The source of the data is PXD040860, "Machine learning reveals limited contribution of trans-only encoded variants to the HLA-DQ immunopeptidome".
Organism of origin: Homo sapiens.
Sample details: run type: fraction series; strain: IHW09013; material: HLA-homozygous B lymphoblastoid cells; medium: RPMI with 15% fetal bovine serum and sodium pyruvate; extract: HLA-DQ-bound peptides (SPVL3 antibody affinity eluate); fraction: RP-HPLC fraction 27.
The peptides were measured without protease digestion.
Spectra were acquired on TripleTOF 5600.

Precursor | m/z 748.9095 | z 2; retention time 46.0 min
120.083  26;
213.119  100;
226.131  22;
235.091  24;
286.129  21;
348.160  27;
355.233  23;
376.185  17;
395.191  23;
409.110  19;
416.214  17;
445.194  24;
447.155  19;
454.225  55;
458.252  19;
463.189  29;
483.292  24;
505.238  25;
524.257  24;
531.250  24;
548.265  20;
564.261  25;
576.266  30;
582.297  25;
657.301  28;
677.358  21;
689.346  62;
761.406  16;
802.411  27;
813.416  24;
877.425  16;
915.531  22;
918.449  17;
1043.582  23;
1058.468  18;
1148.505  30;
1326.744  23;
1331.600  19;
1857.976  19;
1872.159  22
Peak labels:
- 213.119: y2
- 454.225: y5
- 582.297: y6
- 376.185: b3
- 505.238: b4
- 576.266: b5
- 689.346: b6
- 802.411: b7
- 915.531: b8
- 1043.582: b9
- 564.261: y6-H2O
- 677.358: y7-H2O
- 548.265: a5
- 348.160: FEA internal
- 355.233: LLQ internal
- 120.083: F immonium
Candidates:
1. LDFEAILLQPGSPP	firm
PTMs: none; Precursor mass error: +8.1 ppm; Intensity explained: 50%; Backbone bonds with an ion: 8 of 13; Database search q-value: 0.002; Taxon: Homo sapiens; Neutral mass: 1495.804 Da; Residues whose order the peaks leave open: L1-F3, P10-S12